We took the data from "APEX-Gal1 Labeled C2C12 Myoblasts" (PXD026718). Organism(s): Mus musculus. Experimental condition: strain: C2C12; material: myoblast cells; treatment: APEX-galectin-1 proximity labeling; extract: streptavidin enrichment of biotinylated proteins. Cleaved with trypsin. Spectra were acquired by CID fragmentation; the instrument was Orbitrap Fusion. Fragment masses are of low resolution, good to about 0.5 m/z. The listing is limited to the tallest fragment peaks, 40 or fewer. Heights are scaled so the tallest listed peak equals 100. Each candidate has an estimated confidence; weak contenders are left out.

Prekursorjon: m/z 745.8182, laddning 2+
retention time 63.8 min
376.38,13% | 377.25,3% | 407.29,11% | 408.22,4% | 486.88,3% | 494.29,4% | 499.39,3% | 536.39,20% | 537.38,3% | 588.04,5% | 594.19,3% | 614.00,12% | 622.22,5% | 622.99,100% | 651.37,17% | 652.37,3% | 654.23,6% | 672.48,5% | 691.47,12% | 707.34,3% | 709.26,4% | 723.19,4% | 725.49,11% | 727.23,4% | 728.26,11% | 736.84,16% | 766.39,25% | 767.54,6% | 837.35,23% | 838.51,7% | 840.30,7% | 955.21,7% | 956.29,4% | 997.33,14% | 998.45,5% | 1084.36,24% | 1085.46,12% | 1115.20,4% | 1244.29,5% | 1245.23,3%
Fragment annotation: y1 +K(tmt) 376.38 | y2 +C(cam) 536.39 | y3 +D 651.37 | y4 +D 766.39 | y5 +A 837.35 | y6 +C(cam) 997.33 | y6++ 499.39 | y7 +S 1084.36 | y8++ +C(cam) 622.99 | y9++ +V 672.48 | b3 +FVC(cam) 407.29 | b4 +S 494.29 | b5 +C(cam) 654.23 | b6 +A 725.49 | b7 +D 840.30 | b8 +D 955.21 | b9 +C(cam) 1115.20 | y8-H2O++ 614.00 | b6-H2O 707.34 | prec-H2O++ 736.84 | y1 isotope 377.25 | b3 isotope 408.22 | y2 isotope 537.38 | y3 isotope 652.37 | y4 isotope 767.54 | y5 isotope 838.51 | b8 isotope 956.29 | y6 isotope 998.45 | y7 isotope 1085.46
Best hit: FVC(cam)SC(cam)ADDC(cam)K(tmt)
Match confidence: 99%
Chemical formula: C57[13C]4H96N15[15N]O21S3
Monoisotopic mass: 1489.6203 Da
Precursor mass error: +1.1 ppm
Matched intensity: 86%
Backbone bonds with an ion: 9 of 9
Organism: Mus musculus
Stretches of unproven order: none